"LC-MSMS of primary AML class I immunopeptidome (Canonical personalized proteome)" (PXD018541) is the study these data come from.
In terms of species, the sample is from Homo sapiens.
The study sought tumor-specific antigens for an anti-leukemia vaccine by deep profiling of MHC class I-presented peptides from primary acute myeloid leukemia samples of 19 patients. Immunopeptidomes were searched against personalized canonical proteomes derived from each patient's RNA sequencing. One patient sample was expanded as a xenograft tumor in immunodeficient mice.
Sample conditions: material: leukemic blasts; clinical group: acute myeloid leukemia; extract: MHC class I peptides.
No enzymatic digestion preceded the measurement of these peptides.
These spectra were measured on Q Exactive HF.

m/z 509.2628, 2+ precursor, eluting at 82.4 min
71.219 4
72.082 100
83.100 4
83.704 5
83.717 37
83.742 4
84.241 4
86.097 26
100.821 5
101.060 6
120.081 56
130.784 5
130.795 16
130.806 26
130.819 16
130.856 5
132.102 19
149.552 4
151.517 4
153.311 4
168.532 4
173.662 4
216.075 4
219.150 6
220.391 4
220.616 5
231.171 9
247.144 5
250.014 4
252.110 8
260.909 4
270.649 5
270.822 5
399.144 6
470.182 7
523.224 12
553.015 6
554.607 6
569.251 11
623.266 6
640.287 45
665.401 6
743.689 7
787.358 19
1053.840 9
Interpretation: NHM[Oxidation]AVAFVL
Conf.: 99%
Elemental formula: C46H72N12O12S | Error: -0.3 ppm | Matched intensity: 58% | Cleavages seen: 7 of 8 | Observed mass: 1016.511 Da | Residues whose order the peaks leave open: N1-H2
Annotated peaks: V immonium at 72.082, L/I immonium at 86.097, F immonium at 120.081, y1 at 132.102, internal FV-CO at 219.150, y2 at 231.171, internal FV at 247.144, b2 at 252.110, b3 at 399.144, b4 at 470.182, b5 at 569.251, b6-NH3 at 623.266, b6 at 640.287, b7 at 787.358